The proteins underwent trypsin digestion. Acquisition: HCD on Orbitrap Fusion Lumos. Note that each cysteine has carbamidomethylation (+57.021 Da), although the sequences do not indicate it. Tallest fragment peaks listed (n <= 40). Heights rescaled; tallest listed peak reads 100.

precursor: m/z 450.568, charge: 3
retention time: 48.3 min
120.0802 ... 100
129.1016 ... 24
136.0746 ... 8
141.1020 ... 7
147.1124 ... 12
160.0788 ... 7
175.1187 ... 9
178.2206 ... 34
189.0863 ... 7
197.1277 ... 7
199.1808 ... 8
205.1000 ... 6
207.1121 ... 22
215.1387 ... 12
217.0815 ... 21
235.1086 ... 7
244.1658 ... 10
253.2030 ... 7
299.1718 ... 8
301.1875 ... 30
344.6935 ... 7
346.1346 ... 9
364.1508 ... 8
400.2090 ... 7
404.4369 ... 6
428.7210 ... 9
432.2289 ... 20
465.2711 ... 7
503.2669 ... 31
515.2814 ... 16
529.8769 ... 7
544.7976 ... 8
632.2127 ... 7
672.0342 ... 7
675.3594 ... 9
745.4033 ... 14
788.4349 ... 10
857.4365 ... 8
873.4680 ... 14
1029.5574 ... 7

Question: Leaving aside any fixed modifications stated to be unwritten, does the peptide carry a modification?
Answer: Yes: a diglycine remnant of ubiquitin on K6.

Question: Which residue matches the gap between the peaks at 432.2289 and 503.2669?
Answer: Here the gap is 71.0380, a match for alanine (A) with its residue mass of 71.0371.

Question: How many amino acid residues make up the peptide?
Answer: The peptide has 11 residues.

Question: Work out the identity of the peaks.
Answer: 147.1124: y1 | 244.1658: y2 | 301.1875: y3 | 432.2289: y4 | 503.2669: y5 | 745.4033: y6 | 873.4680: y7 | 235.1086: b2 | 364.1508: b3 | 129.1016: y1-H2O | 428.7210: y7-NH3++ | 207.1121: a2 | 189.0863: internal SE-CO | 217.0815: internal SE | 120.0802: imm(F)

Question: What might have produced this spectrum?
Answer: FSELQK[+114.0429]AMGPK 0.99